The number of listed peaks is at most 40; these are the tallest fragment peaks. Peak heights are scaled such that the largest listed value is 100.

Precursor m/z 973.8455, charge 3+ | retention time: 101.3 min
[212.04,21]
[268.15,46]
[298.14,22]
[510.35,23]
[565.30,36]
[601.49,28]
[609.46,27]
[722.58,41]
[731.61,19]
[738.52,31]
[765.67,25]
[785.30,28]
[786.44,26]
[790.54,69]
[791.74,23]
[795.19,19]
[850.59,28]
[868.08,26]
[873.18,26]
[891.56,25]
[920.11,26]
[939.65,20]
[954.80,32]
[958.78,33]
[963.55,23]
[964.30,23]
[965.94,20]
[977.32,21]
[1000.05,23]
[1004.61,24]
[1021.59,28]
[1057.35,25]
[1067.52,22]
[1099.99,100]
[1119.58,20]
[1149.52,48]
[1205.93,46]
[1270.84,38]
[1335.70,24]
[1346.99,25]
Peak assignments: 790.54 = y7, 891.56 = y8 +T, 1004.61 = y9 +L, 1119.58 = y10 +D, 731.61 = y13++ +QIT, 964.30 = y18++, 1021.59 = y19++ +D, 1099.99 = y21++ +GV, 1149.52 = y22++ +V, 1205.93 = y23++ +I, 268.15 = b3 +LPG, 510.35 = b5 +LE, 722.58 = b7 +IV, 601.49 = b12++, 958.78 = b19++, 785.30 = b16-H2O++, 850.59 = b17++ or a9, 791.74 = y7 isotope
Top hit: LPGLEIVGVDAHIGSQITDLTPFDNAAR (0.90)
Mods: none
Formula: C129H207N35O42
Monoisotopic mass: 2918.5138 Da
Share of listed intensity explained: 54%
Backbone bonds with an ion: 12 of 27
Organism: Methylorubrum extorquens
Measured neutral mass: 2918.515 Da

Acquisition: Taxonomy: Methylorubrum extorquens PA1. Conditions of this sample: strain: PA1; material: bacterial cells. Digestion of the proteins employed trypsin. Acquisition details: instrument Orbitrap Fusion, fragmentation HCD. Low-resolution MS/MS; allow 0.5 m/z on fragment masses.